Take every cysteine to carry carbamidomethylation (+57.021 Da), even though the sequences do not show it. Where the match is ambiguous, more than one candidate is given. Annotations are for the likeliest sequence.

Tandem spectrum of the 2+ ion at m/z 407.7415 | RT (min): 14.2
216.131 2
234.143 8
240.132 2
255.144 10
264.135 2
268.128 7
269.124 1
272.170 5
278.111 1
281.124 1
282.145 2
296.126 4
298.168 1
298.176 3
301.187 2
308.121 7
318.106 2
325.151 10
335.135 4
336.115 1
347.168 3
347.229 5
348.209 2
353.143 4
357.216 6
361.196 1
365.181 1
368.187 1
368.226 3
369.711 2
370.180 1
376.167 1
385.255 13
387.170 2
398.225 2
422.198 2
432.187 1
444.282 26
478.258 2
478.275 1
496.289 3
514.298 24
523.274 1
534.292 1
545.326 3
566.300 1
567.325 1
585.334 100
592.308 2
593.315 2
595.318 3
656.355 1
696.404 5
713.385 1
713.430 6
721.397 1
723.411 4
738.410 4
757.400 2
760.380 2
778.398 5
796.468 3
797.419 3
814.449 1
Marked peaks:
272.170: y_2
385.255: y_3
514.298: y_4
585.334: y_5
713.430: y_6
357.216: y_6++
301.187: b_3
255.144: y_2-NH3
368.226: y_3-NH3
496.289: y_4-H2O
567.325: y_5-H2O
696.404: y_6-NH3
348.209: y_6-H2O++
Peptide candidates:
#1 TKAEIPR (99%)
Calculated monoisotopic mass: 813.4709 Da | Precursor error: -2.9 ppm | Explained intensity: 54% | From protein: Membrane protein insertase YidC (yidC, B8H1E8) | Residues: 351-357 | Taxon: Caulobacter vibrioides | Neutral mass: 813.468 Da | Residues the ladder does not order: P6-R7

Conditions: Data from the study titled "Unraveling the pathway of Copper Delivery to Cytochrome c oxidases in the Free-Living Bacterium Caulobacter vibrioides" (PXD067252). Organism(s): Caulobacter vibrioides NA1000. Experimental condition: strain: NA1000; material: whole cells. Peptides were generated by digestion with trypsin. Note that the instrument was timsTOF Pro.